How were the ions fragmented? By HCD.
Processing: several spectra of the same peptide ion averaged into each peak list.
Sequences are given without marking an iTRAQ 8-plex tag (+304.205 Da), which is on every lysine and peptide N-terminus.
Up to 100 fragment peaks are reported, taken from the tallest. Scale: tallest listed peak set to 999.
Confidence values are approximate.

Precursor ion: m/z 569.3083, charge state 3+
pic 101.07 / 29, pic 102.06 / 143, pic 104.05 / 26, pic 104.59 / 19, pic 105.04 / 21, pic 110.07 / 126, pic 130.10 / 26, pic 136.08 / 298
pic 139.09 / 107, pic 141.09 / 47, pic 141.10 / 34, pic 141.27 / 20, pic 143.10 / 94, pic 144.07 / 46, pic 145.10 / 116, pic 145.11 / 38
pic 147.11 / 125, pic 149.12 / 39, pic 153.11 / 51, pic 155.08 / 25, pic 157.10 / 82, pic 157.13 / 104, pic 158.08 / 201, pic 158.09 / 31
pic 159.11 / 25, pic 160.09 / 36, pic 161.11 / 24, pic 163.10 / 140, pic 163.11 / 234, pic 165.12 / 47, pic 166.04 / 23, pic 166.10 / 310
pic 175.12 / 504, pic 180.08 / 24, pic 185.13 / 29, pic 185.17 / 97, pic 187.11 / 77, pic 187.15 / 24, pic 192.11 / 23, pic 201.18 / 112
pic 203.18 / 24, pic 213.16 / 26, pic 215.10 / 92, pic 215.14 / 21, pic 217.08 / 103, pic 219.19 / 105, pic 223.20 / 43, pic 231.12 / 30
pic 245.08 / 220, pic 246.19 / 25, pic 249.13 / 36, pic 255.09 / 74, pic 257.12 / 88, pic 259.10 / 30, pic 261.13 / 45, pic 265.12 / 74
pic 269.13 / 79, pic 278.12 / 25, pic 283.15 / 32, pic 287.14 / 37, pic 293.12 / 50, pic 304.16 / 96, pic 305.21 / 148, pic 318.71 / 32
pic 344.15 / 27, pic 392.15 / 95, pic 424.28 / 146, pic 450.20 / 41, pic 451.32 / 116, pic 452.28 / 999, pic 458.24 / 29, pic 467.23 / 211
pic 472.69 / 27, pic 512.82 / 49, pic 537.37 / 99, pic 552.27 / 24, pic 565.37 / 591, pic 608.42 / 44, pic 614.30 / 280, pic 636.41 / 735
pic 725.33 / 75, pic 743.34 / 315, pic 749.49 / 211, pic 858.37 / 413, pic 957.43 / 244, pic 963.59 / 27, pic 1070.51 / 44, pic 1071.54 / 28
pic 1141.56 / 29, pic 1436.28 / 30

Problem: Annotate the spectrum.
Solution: y(1)+ (175.12), y(2)+ (304.16), y(3)+ (467.23), y(4)+ (614.30), y(5)+ (743.34), y(6)+ (858.37), y(7)+ (957.43), y(8)+ (1070.51), y(9)+ (1141.56), b(1)+ (452.28), b(2)+ (565.37), b(3)+ (636.41), b(4)+ (749.49), b(6)+ (963.59), y(1)-NH3+ (158.09), y(2)-NH3+ (287.14), y(3)-NH3+ (450.20), y(5)-H2O+ (725.33), a(1)+ (424.28), a(2)+ (537.37), a(3)+ (608.42), internal-IA-CO (157.13), internal-IA (185.13), internal-LV-CO (185.17), internal-VD-CO (187.11), internal-LV (213.16), internal-VD (215.10), internal-DE-CO (217.08), internal-DE (245.08), internal-YE-CO (265.12), internal-YE (293.12), internal-VDE (344.15), internal-DEF (392.15), immonium E (102.06), immonium Y (136.08), tag ion (305.21)

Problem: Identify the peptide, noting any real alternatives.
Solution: FIALVDEFYER
P(correct): 99%
Other possibilities: nothing close

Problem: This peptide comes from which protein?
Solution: Cell division protein ZapE (zapE, P64612), residues 317 to 327.

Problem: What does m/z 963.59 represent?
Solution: Identity of m/z 963.59: b(6)+ - the first 6 residues (FIALVD), charge 1+.

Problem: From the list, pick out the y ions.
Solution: y1, y2, y3, y4, y5, y6, y7, y8 and y9.